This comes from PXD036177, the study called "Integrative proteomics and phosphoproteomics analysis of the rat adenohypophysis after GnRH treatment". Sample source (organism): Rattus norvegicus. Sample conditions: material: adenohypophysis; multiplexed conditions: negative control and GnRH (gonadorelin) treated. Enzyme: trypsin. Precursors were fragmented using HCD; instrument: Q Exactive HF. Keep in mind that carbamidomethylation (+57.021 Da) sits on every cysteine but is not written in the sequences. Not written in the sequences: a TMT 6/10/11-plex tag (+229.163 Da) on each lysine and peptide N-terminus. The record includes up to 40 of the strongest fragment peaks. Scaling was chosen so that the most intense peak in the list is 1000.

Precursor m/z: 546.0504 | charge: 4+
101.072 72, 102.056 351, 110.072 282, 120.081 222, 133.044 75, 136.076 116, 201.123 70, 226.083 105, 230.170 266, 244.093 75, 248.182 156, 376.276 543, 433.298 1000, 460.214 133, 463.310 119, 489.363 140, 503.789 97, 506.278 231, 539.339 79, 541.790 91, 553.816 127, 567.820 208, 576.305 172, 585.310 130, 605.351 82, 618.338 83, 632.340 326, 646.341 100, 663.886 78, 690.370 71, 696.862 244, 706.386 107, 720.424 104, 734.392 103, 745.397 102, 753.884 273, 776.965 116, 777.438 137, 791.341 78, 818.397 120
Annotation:
433.298 → y2
376.276 → y1
102.056 → immonium E
632.340 → b8^2
753.884 → b10^2
230.170 → whole tag
696.862 → b9^2
120.081 → immonium F
567.820 → b7^2
818.397 → b11^2
226.083 → internal-EN-H2O
503.789 → b6^2
541.790 → p-NH3^4
244.093 → internal-EN
133.044 → immonium C(cam)
101.072 → immonium Q
201.123 → internal-LS
Putative peptide: RICFLSQEENELGK
Match confidence: secure, 99%
Mods: only the fixed ones | Theoretical neutral mass: 2180.1665 Da | Mass error: +2.7 ppm | Organism: Rattus norvegicus | Precursor neutral mass: 2180.172 Da